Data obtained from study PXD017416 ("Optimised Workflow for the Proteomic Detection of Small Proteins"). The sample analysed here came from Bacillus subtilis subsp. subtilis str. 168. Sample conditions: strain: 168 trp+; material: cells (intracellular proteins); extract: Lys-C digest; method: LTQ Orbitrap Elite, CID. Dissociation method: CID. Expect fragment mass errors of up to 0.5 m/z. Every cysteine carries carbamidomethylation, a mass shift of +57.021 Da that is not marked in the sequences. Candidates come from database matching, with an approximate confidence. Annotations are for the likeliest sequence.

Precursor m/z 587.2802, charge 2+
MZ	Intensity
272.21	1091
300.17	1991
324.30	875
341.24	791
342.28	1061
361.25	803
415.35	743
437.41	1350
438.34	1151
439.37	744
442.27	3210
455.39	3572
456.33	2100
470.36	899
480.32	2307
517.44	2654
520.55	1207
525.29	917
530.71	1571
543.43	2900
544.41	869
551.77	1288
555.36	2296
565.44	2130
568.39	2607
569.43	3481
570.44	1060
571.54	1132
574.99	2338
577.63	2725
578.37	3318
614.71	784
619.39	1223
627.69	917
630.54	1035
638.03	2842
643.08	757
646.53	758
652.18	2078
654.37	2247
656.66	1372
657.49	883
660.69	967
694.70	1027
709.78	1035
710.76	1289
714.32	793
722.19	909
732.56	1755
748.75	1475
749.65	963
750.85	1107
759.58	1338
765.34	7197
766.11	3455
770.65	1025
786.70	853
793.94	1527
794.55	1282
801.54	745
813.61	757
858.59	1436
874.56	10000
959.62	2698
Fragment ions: 442.27 -> y5+, 555.36 -> y6+, 654.37 -> y7+, 801.54 -> y8+, 858.59 -> y9+, 959.62 -> y10+, 480.32 -> y10++, 619.39 -> b6+, 732.56 -> b7+, 714.32 -> b7-H2O+, 578.37 -> precursor-H2O++
Possible sequences:
  DVTGFVLGGHGD 0.99
PTMs: none; Elemental formula: C51H76N14O18; Error: -0.3 ppm; Share of listed intensity explained: 19%; Backbone bonds with an ion: 6 of 11; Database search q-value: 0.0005; Taxon: Bacillus subtilis; Measured neutral mass: 1172.546 Da